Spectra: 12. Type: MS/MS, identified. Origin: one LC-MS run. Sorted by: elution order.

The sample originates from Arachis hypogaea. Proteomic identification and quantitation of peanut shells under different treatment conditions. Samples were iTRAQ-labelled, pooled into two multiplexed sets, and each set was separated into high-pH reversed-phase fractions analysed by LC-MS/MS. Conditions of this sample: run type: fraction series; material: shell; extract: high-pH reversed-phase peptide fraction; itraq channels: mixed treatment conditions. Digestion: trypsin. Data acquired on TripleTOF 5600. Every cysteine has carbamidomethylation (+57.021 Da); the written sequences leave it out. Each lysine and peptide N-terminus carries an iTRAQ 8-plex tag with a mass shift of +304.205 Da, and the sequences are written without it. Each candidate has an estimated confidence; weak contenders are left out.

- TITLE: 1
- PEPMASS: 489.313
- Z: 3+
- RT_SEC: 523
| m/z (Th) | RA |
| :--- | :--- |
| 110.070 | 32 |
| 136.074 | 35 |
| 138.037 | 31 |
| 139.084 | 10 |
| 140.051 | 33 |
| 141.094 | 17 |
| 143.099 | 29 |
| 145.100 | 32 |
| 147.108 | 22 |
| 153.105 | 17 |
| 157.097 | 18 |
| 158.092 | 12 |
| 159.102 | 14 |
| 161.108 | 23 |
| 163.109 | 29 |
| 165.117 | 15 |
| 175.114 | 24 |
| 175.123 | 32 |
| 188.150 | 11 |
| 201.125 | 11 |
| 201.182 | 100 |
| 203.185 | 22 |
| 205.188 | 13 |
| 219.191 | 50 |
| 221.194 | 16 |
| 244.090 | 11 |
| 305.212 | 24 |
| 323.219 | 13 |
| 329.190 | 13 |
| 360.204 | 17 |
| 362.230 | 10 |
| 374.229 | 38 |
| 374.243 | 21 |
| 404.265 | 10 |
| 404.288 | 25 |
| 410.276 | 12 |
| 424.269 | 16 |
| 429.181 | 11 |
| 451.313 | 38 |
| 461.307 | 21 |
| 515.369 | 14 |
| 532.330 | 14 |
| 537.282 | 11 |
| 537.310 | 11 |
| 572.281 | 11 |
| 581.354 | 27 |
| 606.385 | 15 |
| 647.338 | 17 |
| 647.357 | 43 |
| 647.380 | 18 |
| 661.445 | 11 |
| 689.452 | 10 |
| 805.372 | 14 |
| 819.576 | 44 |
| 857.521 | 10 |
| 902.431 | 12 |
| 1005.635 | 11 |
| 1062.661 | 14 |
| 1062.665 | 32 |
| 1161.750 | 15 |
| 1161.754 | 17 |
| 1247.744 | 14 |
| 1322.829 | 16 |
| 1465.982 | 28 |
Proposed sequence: VGADIVKR - fairly high, 90%
Interpreted peaks: 158.092 -> y1-NH3, 305.212 -> cleaved tag, 404.288 -> b1, 461.307 -> b2, 532.330 -> b3, 647.357 -> b4, 689.452 -> y3-NH3, 819.576 -> y4, 1005.635 -> y6, 1062.661 -> y7

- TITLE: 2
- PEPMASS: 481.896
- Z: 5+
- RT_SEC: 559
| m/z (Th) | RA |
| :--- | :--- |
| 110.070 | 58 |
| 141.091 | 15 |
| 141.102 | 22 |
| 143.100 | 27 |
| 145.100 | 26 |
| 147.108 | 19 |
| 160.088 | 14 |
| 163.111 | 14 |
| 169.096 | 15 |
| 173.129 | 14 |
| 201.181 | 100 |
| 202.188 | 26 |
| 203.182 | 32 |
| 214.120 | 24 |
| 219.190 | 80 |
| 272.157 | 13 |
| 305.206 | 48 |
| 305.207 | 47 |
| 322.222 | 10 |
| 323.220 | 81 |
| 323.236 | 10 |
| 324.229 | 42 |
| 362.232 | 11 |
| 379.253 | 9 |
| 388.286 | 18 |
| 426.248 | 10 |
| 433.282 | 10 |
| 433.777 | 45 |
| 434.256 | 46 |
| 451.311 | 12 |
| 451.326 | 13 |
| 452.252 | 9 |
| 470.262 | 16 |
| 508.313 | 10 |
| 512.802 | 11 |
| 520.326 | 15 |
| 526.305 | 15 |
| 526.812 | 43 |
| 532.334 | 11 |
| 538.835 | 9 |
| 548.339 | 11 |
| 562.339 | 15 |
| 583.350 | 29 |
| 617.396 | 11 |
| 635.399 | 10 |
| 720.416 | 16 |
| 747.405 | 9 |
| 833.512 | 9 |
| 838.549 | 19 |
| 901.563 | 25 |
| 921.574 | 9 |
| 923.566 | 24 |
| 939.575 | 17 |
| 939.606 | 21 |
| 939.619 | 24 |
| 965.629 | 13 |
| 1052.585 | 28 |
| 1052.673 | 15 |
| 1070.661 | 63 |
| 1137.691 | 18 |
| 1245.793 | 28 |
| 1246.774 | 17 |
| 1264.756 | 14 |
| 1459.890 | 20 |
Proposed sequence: GKEELVAPAKPTPR - fairly high, 90%
Interpreted peaks: 362.232 -> b1, 452.252 -> y4-H2O, 470.262 -> y4, 526.812 -> b4 2+, 562.339 -> y8-H2O 2+, 583.350 -> b5 2+, 923.566 -> b3, 1070.661 -> y7, 1246.774 -> b6-H2O, 1264.756 -> b6

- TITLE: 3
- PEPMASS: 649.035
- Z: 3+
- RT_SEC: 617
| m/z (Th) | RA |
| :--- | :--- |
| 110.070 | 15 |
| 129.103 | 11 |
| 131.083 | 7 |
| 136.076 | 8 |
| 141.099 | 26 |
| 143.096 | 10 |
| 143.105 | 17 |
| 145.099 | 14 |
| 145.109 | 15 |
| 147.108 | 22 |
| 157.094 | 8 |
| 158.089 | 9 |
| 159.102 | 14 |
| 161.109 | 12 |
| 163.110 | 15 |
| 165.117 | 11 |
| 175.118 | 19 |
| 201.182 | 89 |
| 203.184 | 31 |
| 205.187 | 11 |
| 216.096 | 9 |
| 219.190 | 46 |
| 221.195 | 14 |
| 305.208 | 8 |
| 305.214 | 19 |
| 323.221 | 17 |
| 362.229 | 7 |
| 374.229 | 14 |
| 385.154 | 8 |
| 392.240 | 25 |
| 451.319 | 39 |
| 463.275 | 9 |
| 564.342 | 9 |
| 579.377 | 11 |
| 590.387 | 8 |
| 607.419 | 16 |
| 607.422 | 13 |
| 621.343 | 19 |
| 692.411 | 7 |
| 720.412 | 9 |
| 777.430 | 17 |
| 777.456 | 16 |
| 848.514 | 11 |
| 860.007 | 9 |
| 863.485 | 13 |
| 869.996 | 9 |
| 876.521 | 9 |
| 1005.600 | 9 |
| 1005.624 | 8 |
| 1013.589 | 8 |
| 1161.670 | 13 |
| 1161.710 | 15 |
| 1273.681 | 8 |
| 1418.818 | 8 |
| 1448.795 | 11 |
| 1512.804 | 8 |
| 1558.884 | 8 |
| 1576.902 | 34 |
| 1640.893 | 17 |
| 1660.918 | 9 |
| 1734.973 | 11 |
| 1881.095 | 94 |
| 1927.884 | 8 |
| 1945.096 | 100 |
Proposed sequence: SATGVGVM[Oxidation]LSDRK - fairly high, 90%
Interpreted peaks: 305.208 -> cleaved tag, 392.240 -> b1, 451.319 -> y1, 463.275 -> b2, 590.387 -> y2-NH3, 607.419 -> y2, 621.343 -> b4, 720.412 -> b5, 777.430 -> b6, 876.521 -> b7, 1161.670 -> y8-CH4SO, 1418.818 -> y11-CH4SO

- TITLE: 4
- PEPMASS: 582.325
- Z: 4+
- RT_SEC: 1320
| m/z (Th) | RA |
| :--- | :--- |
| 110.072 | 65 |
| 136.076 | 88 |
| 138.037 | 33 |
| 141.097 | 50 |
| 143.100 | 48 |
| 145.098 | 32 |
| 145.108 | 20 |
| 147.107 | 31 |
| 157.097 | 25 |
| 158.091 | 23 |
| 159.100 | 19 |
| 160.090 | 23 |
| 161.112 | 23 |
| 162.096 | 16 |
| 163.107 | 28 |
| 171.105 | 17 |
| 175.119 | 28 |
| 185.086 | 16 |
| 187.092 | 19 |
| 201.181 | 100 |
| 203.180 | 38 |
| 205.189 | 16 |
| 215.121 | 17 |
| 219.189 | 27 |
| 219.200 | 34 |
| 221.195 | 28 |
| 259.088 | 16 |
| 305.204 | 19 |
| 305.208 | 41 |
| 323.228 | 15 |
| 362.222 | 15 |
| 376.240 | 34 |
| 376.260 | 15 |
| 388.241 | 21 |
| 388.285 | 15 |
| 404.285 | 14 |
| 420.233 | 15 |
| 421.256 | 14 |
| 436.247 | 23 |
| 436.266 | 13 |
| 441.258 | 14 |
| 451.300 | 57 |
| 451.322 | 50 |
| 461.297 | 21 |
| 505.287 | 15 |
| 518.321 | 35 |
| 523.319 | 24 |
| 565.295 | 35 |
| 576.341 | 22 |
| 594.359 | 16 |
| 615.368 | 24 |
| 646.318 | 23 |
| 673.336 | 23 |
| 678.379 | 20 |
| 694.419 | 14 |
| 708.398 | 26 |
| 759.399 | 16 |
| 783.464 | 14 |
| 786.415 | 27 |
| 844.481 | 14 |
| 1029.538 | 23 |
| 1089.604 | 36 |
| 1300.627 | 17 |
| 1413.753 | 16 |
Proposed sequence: MEITSKPTALDEINR - fairly high, 90%
Interpreted peaks: 158.091 -> y1-NH3, 175.119 -> y1, 441.258 -> y13 4+, 565.295 -> b2, 646.318 -> y5, 678.379 -> b3, 759.399 -> y6

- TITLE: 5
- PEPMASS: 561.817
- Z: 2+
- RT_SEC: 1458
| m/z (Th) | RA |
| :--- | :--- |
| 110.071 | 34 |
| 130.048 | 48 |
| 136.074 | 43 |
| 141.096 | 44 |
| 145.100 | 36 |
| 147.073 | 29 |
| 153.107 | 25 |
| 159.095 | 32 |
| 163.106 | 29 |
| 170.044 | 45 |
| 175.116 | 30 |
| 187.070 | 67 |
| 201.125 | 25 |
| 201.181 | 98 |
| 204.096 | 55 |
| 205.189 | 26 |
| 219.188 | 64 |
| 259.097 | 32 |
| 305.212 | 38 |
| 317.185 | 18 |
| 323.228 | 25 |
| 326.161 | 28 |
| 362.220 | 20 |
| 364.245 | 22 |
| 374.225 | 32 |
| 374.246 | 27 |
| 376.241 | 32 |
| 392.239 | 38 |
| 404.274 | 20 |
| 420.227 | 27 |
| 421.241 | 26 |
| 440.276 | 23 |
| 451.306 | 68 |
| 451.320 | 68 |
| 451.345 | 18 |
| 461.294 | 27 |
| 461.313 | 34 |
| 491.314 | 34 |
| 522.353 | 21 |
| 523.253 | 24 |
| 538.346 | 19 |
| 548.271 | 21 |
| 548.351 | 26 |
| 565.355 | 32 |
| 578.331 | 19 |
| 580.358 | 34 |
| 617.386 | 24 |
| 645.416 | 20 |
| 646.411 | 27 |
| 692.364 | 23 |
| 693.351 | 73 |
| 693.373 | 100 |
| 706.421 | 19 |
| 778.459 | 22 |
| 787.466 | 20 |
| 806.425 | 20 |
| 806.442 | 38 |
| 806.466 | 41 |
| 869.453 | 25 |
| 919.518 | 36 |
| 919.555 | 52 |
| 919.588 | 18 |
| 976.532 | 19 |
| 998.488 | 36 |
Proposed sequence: SVSDILGQ - high, 98%
Interpreted peaks: 130.048 -> y1-NH3, 187.070 -> y2-NH3, 204.096 -> y2, 305.212 -> cleaved tag, 317.185 -> y3, 364.245 -> a1, 392.239 -> b1, 491.314 -> b2, 693.373 -> b4, 778.459 -> a5, 806.466 -> b5, 919.555 -> b6

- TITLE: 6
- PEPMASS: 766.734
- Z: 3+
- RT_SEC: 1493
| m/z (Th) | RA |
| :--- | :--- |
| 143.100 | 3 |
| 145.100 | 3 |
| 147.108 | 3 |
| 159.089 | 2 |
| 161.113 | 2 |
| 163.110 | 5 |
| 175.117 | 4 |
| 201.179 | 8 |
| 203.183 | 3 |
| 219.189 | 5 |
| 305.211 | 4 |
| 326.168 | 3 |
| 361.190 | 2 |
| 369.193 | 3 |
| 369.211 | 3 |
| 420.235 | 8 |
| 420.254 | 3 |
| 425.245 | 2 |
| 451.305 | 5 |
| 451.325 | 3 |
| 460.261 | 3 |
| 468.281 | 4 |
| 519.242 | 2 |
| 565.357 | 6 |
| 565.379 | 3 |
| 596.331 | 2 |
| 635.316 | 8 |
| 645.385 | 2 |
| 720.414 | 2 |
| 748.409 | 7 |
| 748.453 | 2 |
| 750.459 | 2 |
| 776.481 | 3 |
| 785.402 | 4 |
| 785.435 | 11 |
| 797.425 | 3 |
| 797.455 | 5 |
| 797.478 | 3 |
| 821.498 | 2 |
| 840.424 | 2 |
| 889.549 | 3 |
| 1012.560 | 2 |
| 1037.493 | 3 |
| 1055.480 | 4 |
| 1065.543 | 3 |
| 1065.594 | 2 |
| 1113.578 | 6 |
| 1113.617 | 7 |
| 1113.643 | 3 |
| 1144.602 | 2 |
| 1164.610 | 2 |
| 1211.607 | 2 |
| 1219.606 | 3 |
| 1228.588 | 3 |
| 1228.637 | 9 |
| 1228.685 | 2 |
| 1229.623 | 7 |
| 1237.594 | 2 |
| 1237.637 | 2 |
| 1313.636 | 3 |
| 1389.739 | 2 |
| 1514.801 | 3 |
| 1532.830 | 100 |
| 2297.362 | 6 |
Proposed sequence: YQDENTVTFVTMNK - fairly high, 90%
Interpreted peaks: 305.211 -> cleaved tag, 451.325 -> y1, 468.281 -> b1, 565.357 -> y2, 596.331 -> b2, 785.402 -> y11-H2O 2+, 797.455 -> y4, 1037.493 -> b6-H2O, 1055.480 -> b6, 1237.594 -> b8-H2O

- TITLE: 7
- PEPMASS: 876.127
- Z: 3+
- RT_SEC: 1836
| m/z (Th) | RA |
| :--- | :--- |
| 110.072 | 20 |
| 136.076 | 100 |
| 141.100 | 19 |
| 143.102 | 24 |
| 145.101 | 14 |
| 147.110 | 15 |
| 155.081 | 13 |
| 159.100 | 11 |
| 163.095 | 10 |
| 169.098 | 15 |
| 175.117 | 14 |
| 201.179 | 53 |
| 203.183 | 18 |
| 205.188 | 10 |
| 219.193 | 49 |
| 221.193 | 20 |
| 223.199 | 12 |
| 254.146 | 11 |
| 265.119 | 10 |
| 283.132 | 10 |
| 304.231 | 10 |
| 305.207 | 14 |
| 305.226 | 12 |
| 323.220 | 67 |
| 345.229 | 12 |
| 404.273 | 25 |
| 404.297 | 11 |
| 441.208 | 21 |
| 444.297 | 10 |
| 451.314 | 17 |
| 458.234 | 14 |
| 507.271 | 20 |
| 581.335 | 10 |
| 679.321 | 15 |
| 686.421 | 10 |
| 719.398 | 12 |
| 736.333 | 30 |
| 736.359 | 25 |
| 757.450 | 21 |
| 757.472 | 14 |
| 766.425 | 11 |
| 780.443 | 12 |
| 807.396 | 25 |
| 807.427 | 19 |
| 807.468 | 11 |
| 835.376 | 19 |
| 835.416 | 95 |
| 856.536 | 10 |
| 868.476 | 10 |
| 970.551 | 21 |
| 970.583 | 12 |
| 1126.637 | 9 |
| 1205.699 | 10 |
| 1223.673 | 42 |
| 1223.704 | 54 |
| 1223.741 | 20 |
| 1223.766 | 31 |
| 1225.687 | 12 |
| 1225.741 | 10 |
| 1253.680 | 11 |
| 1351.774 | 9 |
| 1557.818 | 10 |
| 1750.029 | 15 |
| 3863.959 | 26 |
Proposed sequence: SDGDGVPAGSQQPGVNVAELVVAR - high, 99%
Interpreted peaks: 175.117 -> y1, 345.229 -> y3, 441.208 -> internal SQQP, 444.297 -> y4, 507.271 -> b2, 679.321 -> b4, 686.421 -> y6, 736.333 -> b5, 757.450 -> y7, 835.416 -> b6, 856.536 -> y8, 970.583 -> y9, 1126.637 -> y11, 1205.699 -> y12-H2O, 1223.704 -> y12, 1351.774 -> y13

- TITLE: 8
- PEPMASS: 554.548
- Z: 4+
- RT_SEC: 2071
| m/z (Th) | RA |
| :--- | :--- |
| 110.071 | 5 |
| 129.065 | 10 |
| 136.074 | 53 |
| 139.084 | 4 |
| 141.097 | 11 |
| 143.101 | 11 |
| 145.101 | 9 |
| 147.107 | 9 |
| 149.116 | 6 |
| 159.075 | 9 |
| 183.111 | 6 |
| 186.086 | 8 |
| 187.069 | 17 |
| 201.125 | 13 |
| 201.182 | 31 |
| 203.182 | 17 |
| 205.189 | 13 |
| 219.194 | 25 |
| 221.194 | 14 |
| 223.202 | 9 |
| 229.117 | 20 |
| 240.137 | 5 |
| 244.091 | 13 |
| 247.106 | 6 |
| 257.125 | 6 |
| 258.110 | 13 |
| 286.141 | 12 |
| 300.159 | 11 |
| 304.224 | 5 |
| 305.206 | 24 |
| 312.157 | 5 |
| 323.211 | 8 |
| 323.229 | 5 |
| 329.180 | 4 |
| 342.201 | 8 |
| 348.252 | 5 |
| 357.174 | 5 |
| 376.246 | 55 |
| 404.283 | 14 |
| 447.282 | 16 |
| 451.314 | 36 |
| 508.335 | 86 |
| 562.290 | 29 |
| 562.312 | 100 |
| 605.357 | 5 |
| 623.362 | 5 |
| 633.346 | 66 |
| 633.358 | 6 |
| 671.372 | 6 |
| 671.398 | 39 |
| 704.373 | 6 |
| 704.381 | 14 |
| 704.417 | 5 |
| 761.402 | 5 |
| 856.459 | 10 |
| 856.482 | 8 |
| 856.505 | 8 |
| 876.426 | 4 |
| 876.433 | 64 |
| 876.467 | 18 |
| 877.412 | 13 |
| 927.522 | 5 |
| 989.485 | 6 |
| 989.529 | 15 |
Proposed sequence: AADAAGDLLDAAGQYGK - high, 99%
Interpreted peaks: 129.065 -> internal AG, 136.074 -> imm. Y, 159.075 -> internal AD-CO, 186.086 -> internal GQ, 187.069 -> internal AD, 229.117 -> internal DL, 244.091 -> internal AGD, 257.125 -> internal AGQ, 342.201 -> internal DLL, 348.252 -> a1, 357.174 -> internal AGDL, 376.246 -> b1, 447.282 -> b2, 451.314 -> y1, 508.335 -> y2, 562.312 -> b3, 633.346 -> b4, 671.398 -> y3, 704.381 -> b5, 761.402 -> b6, 856.482 -> y5, 876.433 -> b7, 927.522 -> y6, 989.529 -> b8

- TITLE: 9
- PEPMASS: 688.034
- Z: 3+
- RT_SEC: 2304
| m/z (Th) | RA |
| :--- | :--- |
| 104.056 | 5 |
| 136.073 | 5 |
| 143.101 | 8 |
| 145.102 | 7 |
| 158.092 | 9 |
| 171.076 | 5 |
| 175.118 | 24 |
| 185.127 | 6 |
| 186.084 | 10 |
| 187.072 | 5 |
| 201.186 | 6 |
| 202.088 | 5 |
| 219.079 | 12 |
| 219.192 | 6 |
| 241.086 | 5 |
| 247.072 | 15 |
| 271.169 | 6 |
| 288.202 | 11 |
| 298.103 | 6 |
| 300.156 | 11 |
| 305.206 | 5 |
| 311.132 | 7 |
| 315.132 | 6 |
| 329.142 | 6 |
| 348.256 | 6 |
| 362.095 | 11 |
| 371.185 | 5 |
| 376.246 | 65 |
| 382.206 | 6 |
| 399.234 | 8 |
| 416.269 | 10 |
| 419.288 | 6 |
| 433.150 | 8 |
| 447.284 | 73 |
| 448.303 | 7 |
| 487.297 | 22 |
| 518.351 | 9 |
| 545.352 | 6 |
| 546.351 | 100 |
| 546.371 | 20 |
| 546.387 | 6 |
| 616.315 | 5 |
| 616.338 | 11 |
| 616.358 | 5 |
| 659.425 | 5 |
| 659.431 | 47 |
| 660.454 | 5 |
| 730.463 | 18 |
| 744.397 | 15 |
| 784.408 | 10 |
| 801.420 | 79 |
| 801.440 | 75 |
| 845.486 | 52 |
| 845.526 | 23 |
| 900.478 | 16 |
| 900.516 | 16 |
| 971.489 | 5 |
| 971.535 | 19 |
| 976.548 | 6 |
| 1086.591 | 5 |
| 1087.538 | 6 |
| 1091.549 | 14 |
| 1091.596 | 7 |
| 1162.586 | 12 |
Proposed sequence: AAVLADMDAVGQEAQLR - high, 99%
Interpreted peaks: 158.092 -> y1-NH3, 175.118 -> y1, 185.127 -> internal LA, 187.072 -> internal AD, 219.079 -> internal DM-CO, 247.072 -> internal DM, 288.202 -> y2, 300.156 -> y5-NH3 2+, 311.132 -> internal QEA-H2O, 329.142 -> internal QEA, 348.256 -> a1, 376.246 -> b1, 399.234 -> y3-NH3, 416.269 -> y3, 419.288 -> a2, 447.284 -> b2, 487.297 -> y4, 518.351 -> a3, 546.351 -> b3, 616.338 -> y5, 659.431 -> b4, 730.463 -> b5, 744.397 -> y6, 784.408 -> y7-NH3, 801.420 -> y7, 845.486 -> b6, 900.478 -> y8, 971.535 -> y9, 976.548 -> b7, 1091.549 -> b8, 1162.586 -> b9

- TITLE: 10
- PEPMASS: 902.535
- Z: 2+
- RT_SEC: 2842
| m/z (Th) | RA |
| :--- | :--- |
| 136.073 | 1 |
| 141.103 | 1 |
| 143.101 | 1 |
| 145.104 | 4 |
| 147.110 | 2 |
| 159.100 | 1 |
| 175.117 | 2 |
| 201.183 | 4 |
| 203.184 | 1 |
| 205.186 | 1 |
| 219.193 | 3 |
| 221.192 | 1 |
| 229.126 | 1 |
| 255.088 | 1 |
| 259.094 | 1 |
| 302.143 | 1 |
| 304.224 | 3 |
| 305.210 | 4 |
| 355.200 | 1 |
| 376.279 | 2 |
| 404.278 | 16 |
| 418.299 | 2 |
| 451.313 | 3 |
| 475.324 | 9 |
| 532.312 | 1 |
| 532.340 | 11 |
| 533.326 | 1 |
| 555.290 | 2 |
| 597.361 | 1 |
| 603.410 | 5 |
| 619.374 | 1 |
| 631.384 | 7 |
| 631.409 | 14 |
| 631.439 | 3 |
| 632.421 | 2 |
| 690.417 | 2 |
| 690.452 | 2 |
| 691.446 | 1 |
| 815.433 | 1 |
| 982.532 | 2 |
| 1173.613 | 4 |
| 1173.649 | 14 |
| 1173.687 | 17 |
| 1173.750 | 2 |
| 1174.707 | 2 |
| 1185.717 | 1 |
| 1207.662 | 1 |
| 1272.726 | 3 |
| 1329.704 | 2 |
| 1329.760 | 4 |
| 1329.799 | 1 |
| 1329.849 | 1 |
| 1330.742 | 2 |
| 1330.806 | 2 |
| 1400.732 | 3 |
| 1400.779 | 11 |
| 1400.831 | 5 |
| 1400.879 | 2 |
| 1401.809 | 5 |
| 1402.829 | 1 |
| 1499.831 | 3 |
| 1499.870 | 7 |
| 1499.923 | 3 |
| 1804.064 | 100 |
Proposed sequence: VAGVPGVTEALFLAR - fairly high, 90%
Interpreted peaks: 175.117 -> y1, 229.126 -> y2-NH3, 305.210 -> cleaved tag, 376.279 -> a1, 404.278 -> b1, 475.324 -> b2, 532.340 -> b3, 603.410 -> a4, 631.409 -> b4, 690.417 -> y6, 1173.649 -> y11, 1272.726 -> y12, 1329.760 -> y13, 1400.779 -> y14, 1804.064 -> p

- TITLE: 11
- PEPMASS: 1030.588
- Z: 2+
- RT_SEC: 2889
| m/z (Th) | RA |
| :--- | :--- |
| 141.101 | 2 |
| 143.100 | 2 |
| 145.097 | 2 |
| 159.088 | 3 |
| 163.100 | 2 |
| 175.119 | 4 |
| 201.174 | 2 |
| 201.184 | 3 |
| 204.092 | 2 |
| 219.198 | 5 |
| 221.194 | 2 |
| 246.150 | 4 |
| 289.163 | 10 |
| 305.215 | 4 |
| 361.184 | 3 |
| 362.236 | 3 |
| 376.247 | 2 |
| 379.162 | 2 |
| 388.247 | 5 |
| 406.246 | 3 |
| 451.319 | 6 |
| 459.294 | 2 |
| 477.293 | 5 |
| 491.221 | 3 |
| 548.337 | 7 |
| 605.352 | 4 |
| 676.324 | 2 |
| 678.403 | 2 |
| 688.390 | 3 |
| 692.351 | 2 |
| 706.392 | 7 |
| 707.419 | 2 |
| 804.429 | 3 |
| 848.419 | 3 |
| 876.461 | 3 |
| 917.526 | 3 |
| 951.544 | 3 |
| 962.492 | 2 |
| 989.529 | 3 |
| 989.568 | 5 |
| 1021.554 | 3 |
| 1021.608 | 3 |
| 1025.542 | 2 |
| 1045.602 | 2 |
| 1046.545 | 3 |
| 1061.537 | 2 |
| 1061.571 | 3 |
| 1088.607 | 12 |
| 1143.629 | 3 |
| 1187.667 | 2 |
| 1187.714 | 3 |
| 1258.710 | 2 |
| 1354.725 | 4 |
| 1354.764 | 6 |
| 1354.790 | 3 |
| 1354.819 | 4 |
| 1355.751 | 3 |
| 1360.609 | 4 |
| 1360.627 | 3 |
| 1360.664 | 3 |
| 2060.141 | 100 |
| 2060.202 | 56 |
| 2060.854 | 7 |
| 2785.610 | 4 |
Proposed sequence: TAAGTPLVQILSLSDGGR - fairly high, 90%
Interpreted peaks: 175.119 -> y1, 289.163 -> y3, 305.215 -> cleaved tag, 459.294 -> b2-H2O, 477.293 -> b2, 491.221 -> y5, 548.337 -> b3, 605.352 -> b4, 688.390 -> b5-H2O, 706.392 -> b5, 804.429 -> y8, 1354.764 -> y13

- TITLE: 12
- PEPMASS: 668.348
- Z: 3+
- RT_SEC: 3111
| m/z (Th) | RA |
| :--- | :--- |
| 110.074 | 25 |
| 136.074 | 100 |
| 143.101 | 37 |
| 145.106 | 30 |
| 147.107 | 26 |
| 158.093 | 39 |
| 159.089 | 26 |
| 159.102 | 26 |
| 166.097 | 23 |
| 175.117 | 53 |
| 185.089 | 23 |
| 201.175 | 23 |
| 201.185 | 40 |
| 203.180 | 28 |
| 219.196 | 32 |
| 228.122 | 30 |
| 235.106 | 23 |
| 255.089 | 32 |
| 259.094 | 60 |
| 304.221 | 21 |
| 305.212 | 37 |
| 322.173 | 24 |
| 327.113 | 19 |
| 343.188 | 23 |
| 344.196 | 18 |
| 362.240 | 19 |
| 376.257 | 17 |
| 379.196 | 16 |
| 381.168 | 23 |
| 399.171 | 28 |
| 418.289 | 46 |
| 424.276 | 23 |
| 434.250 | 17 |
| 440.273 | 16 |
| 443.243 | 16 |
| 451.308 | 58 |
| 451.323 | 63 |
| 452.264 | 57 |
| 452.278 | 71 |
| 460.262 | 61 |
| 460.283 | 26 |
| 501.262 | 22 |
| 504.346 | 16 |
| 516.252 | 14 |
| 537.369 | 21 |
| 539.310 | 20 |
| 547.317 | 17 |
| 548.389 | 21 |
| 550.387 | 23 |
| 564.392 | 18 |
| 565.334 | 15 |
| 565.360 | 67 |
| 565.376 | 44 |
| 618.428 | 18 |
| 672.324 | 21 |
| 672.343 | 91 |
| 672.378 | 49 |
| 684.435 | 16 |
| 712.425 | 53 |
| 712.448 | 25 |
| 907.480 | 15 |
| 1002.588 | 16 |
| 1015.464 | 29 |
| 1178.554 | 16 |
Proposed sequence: FIFLYGGNDPDWVR - high, 99%
Interpreted peaks: 136.074 -> imm. Y, 158.093 -> y1-NH3, 159.089 -> imm. W, 175.117 -> y1, 305.212 -> cleaved tag, 452.278 -> b1, 460.262 -> y3, 537.369 -> a2, 565.360 -> b2, 672.343 -> y5, 684.435 -> a3, 712.425 -> b3